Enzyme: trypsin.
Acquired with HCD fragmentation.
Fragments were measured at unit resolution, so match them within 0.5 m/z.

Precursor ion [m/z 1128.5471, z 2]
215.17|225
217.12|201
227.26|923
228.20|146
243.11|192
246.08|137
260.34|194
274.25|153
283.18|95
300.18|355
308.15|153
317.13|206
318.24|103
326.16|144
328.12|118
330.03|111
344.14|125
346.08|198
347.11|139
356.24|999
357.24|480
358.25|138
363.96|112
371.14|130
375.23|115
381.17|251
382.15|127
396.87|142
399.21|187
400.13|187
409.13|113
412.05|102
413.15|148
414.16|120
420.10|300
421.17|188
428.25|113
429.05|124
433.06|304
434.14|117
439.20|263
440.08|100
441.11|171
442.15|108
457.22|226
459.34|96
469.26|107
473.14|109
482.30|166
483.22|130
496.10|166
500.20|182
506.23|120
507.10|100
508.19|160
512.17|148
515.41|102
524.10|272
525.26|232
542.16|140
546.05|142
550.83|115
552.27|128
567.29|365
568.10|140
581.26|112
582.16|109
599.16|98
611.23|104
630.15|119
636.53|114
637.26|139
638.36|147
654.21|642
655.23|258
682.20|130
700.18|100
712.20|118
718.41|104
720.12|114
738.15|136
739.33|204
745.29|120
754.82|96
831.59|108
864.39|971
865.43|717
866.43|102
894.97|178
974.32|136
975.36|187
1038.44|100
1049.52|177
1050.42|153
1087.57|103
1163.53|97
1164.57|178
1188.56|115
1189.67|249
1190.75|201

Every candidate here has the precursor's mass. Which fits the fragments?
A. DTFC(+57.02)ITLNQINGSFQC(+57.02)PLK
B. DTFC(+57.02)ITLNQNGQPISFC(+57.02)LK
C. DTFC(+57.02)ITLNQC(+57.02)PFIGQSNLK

The answer is DTFC(+57.02)ITLNQNGQPISFC(+57.02)LK, option B. Matched b and y ions: 11 for A, 14 for B and 8 for C.

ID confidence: confident
Annotated peaks: 420.10 (y(3)), 567.29 (y(4)), 654.21 (y(5)), 864.39 (y(7)), 1049.52 (y(9)), 1163.53 (y(10)), 217.12 (b(2)), 363.96 (b(3)), 524.10 (b(4)), 738.15 (b(6)), 346.08 (b(3)-H2O), 506.23 (b(4)-H2O), 496.10 (a(4)), 568.10 (y(4) M+1), 655.23 (y(5) M+1)